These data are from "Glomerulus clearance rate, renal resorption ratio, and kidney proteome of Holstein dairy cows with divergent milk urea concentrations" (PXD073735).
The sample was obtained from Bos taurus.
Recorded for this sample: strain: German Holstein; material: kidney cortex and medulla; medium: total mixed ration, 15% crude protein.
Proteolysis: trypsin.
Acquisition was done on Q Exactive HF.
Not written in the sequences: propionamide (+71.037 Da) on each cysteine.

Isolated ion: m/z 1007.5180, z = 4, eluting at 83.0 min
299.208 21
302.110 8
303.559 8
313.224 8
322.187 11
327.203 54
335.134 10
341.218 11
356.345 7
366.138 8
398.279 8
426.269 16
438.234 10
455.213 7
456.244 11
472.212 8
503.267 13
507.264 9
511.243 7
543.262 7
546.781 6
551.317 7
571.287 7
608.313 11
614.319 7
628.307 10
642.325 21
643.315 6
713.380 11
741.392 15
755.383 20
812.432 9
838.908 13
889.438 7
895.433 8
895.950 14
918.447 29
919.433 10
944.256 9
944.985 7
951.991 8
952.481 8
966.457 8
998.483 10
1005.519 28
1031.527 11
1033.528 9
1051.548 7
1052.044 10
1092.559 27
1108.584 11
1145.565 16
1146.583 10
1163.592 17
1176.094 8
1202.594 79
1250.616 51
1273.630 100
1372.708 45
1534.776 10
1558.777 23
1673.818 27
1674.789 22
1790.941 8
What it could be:
* PDGSNFTNIVTDGIGVNGVRGIAVDWVAGNLYFTNAFR (90%)
Formula: C181H272N50O55 | Error: +10.0 ppm | Intensity explained: 48% | Backbone bonds with an ion: 13 of 37 | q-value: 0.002 | Organism: Bos taurus | Order not fixed by the main ion series: P1-I22, A23-V24, N35-A36, F37-R38
Peak assignments:
  302.110 int DW
  322.187 y2
  327.203 int NIV
  341.218 int GIAV
  507.264 y4
  608.313 y5
  628.307 y11-H2O(2+)
  755.383 y6
  918.447 y7
  1031.527 y8
  1092.559 b22(2+)
  1145.565 y9
  1202.594 y10
  1273.630 y11
  1372.708 y12
  1558.777 y13
  1673.818 y14